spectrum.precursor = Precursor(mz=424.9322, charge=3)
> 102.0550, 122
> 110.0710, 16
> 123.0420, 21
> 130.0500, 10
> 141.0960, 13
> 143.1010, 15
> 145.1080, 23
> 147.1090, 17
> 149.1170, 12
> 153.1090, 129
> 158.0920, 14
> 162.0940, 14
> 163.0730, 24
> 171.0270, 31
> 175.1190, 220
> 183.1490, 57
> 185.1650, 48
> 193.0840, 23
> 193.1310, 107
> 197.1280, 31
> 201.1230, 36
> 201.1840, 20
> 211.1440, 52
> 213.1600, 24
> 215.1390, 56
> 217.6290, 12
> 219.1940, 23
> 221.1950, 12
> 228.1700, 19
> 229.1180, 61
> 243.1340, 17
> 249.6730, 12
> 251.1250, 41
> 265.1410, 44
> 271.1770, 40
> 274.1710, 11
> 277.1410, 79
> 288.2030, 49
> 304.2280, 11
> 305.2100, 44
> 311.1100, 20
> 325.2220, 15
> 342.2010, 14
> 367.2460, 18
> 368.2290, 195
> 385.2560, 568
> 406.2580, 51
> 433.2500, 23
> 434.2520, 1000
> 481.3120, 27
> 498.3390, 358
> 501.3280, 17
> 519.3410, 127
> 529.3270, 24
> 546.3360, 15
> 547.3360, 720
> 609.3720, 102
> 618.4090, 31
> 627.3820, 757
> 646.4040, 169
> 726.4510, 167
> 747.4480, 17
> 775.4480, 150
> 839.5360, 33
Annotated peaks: [(102.0550, "E immonium"), (158.0920, "y1-17"), (175.1190, "y1"), (183.1490, "int. LP-28"), (185.1650, "int. LV-28"), (193.1310, "y3^2"), (201.1230, "int. VE-28"), (211.1440, "int. LP"), (213.1600, "int. LV"), (215.1390, "int. EL-28"), (229.1180, "int. VE"), (243.1340, "int. EL"), (249.6730, "y4^2"), (271.1770, "y2-17"), (288.2030, "y2"), (305.2100, "whole tag"), (342.2010, "int. LVE"), (367.2460, "y3-18"), (368.2290, "y3-17"), (385.2560, "y3"), (406.2580, "a1"), (434.2520, "b1"), (481.3120, "y4-17"), (498.3390, "y4"), (519.3410, "a2"), (529.3270, "b2-18"), (547.3360, "b2"), (609.3720, "y5-18"), (618.4090, "a3"), (627.3820, "y5"), (646.4040, "b3"), (726.4510, "y6"), (775.4480, "b4"), (839.5360, "y7")]
Match: (itraq8)-ELVELPLR (0.99)
Modified residues: an iTRAQ 8-plex tag on the N-terminus
Chemical formula: C51[13C]7H101N14[15N]O16
Theoretical neutral mass: 1271.7756 Da
Precursor mass error: -0.6 ppm
Matched intensity: 88%
Cleavages seen: 7 of 7
Source protein: Cell division cycle protein 48 (sCdc48, B7G1T3)
Protein positions: 345-352

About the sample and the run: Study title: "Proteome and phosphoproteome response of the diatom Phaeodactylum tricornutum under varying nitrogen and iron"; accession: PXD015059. Source organism: Phaeodactylum tricornutum. The digesting enzyme was trypsin. Instrument used: LTQ Orbitrap Velos.